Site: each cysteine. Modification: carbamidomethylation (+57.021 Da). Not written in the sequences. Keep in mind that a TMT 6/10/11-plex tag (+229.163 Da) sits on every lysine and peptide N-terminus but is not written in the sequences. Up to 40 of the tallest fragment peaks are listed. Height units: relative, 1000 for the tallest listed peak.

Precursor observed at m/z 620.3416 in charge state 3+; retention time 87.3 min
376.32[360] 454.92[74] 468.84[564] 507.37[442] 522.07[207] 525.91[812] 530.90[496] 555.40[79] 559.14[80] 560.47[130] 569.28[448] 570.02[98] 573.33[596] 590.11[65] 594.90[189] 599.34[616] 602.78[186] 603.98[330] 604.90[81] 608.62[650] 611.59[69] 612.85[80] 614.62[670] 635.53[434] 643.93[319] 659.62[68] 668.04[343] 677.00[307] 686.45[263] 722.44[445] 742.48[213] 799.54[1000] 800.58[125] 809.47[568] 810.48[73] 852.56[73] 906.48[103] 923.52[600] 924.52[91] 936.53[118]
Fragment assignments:
y(1)	376.32
y(2)	507.37
y(3)	635.53
y(4)	722.44
y(5)	809.47
y(6)	923.52
y(7)^2	530.90
y(9)^2	643.93
b(3)	573.33
b(4)	686.45
b(5)	799.54
b(6)	936.53
b(6)^2	468.84
b(7)^2	525.91
b(8)^2	569.28
b(9)^2	612.85
b(10)^2	677.00
b(11)^2	742.48
y(6)-NH3	906.48
b(3)-H2O	555.40
b(8)-H2O^2	560.47
p-H2O^3	614.62
b(5) M+1	800.58
y(5) M+1	810.48
y(6) M+1	924.52
Matches:
1. DLDILHNSSQMK: 99%
Monoisotopic mass: 1858.0024 Da | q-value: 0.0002 | Protein's organism: Homo sapiens | Measured neutral mass: 1858.003 Da

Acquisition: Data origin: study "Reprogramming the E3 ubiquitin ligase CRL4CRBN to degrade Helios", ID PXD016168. Source organism: Homo sapiens. Experimental condition: run type: fraction series; strain: Jurkat; material: cells; health: T-cell acute lymphoblastic leukemia cell line; time: 4 hours; tmt channels: vehicle (DMSO) x3, ALV1 1 µM, ALV2 1 µM; fraction: 24. Proteolysis: trypsin. MS2 spectra: CID, acquired on Orbitrap Fusion Lumos. Fragment tolerance: 0.5 m/z.